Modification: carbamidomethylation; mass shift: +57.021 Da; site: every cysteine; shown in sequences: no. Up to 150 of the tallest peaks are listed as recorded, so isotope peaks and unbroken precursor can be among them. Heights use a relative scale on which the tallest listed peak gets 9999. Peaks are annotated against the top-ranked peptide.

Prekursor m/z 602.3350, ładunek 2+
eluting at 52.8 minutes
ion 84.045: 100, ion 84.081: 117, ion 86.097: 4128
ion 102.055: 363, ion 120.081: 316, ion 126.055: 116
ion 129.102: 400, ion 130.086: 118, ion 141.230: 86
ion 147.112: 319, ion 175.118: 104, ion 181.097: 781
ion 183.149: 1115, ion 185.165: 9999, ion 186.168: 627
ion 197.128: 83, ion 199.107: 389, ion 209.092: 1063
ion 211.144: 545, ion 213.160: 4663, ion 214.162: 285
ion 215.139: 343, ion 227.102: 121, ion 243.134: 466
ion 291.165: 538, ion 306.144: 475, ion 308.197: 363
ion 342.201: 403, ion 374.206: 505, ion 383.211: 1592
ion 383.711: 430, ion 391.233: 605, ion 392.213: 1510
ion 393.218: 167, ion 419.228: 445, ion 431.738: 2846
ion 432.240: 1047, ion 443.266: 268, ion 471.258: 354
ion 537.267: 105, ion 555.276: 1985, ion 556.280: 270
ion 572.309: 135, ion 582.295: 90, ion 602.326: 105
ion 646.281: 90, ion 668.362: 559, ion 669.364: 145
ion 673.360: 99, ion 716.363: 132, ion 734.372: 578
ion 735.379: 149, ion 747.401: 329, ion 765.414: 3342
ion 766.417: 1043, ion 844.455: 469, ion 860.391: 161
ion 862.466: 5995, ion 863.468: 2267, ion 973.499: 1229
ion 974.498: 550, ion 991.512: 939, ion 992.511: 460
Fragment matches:
84.045 → imm. E-H2O
84.081 → imm. K-NH3
86.097 → imm. L/I
102.055 → imm. E
129.102 → y1-H2O
130.086 → y1-NH3
147.112 → y1
183.149 → int PL-CO
185.165 → a2
186.168 → a2 13C
199.107 → int EP-CO
209.092 → int EP-H2O
211.144 → int PL
213.160 → b2
214.162 → b2 13C
215.139 → int IE-CO
227.102 → int EP
243.134 → int IE
291.165 → y3
308.197 → int PPL
342.201 → b3
374.206 → y4-H2O
383.211 → y7^2+
383.711 → y7^2+ 13C
392.213 → y4
393.218 → y4 13C
431.738 → y8^2+
432.240 → y8^2+ 13C
471.258 → int PPLY
537.267 → y5-H2O
555.276 → y5
556.280 → y5 13C
572.309 → int PPLYT
668.362 → y6
669.364 → y6 13C
747.401 → y7-H2O
765.414 → y7
766.417 → y7 13C
844.455 → y8-H2O
862.466 → y8
863.468 → y8 13C
973.499 → y9-H2O
974.498 → y9-H2O 13C
991.512 → y9
992.511 → y9 13C
First choice: VIEPPLYTGSK
Probability correct: 0.99
Modifications: none
Elemental formula: C56H90N12O17
Bonds covered: 8 of 10
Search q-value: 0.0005
Precursor neutral mass: 1202.655 Da

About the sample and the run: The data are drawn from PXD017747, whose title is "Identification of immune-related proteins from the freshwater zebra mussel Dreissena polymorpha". The specimen is from Dreissena polymorpha. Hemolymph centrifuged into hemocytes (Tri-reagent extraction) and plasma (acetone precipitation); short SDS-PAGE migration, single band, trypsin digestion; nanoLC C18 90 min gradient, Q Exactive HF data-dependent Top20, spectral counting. The proteins had been digested by trypsin. The mass spectrometer used for acquisition was Q Exactive HF.